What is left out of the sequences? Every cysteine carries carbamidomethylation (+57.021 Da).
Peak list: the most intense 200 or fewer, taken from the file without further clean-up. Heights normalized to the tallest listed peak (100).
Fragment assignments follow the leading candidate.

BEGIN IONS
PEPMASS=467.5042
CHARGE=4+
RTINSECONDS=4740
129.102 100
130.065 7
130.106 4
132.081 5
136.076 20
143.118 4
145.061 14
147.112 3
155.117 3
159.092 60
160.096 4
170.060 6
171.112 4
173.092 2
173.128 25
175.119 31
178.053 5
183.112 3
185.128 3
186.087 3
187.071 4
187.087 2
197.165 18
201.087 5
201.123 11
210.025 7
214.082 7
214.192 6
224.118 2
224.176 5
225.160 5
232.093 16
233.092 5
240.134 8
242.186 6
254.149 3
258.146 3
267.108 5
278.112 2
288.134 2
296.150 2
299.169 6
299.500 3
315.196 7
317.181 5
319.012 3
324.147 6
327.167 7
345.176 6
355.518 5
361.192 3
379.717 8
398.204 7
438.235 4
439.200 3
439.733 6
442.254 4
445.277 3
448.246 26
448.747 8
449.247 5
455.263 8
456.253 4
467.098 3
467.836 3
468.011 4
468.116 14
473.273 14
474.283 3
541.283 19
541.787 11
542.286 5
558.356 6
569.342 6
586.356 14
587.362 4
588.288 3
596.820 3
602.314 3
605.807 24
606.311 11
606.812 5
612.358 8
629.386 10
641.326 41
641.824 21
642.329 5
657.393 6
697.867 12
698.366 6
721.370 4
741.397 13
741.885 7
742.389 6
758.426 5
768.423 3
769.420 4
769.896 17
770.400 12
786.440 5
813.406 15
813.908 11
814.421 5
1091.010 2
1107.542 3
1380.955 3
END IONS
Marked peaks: y1 = 175.119, y5 = 629.386, y5 2+ = 315.196, y6 = 758.426, y6 2+ = 379.717, y7 2+ = 448.246, y7 3+ = 299.169, y8 2+ = 541.283, y8 3+ = 361.192, y9 2+ = 605.807, y10 2+ = 641.326, y11 2+ = 697.867, y13 2+ = 769.896, y14 2+ = 813.406, b2 = 242.186, b5 = 473.273, b6 = 586.356, b7 = 657.393, b8 = 786.440, y3-NH3 = 442.254, y5-NH3 = 612.358, y7-NH3 2+ = 439.733, b2-H2O = 224.176, b2-NH3 = 225.160, b5-H2O = 455.263, b8-H2O = 768.423, a2 = 214.192, a5 = 445.277, internal AV-CO = 143.118, internal SG = 145.061, internal AV = 171.112, internal AE-CO = 173.092, internal LS-CO = 173.128, internal LS-H2O = 183.112, internal LA = 185.128, internal AE = 201.087, internal LS = 201.123, internal SGS-H2O = 214.082, internal SGS = 232.093, internal LSG-H2O = 240.134, internal LSG = 258.146, internal HE = 267.108, internal WH-CO = 296.150, internal WH = 324.147, internal LSGS = 345.176, Imm-W = 159.092, Imm-W 13C = 160.096, y7 2+ 13C = 448.747, y7 2+ 13C2 = 449.247, y8 2+ 13C = 541.787, y8 2+ 13C2 = 542.286, b6 13C = 587.362, y9 2+ 13C = 606.311, y9 2+ 13C2 = 606.812, y10 2+ 13C = 641.824, y10 2+ 13C2 = 642.329, y11 2+ 13C = 698.366, y13 2+ 13C = 770.400, y14 2+ 13C = 813.908
First choice: KLSGSLAEWHEAVQRR, 99%
Calculated mass: 1865.9860 Da; Precursor mass error: +0.9 ppm; Source protein: Dead/DEAH box helicase-like protein (LtaPh_0908600, A0A640KF27); Residues: 393-408; Organism: Leishmania tarentolae

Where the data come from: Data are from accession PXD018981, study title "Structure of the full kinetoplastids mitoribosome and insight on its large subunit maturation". The study covers Leishmania tarentolae and Trypanosoma cruzi cruzi. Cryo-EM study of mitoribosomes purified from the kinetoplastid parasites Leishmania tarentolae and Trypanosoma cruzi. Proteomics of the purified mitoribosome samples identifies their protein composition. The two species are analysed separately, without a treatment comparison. Protease: trypsin. Instrument = Q Exactive; fragmentation = HCD.